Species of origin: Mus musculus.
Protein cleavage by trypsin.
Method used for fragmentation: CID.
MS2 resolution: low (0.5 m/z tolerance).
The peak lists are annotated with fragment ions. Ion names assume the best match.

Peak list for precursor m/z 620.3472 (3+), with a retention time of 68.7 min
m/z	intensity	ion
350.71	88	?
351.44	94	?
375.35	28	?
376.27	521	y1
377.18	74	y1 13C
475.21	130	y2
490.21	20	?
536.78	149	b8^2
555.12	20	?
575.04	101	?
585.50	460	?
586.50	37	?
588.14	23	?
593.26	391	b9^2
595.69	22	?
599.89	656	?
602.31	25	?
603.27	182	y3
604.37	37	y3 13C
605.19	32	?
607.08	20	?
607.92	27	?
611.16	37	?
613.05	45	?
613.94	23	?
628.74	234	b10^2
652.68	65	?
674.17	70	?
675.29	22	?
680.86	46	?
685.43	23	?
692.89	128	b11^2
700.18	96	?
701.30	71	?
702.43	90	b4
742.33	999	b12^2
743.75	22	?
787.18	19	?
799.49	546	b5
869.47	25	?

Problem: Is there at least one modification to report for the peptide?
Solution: Yes, record a TMT 6/10/11-plex tag on the N-terminus and a TMT 6/10/11-plex tag on K13.

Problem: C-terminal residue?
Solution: That is lysine (K).

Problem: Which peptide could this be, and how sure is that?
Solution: [+229.1629]-QSQEPSDALAQVK[+229.1629] [99%]

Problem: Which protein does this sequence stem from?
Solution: Brefeldin A-inhibited guanine nucleotide-exchange protein 3 (Arfgef3, Q3UGY8), residues 951 to 963.

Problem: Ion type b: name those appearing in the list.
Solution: b4, b5, b8, b9, b10, b11 and b12.

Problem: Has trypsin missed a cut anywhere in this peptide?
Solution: The peptide contains none.

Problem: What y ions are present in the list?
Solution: y1, y2 and y3.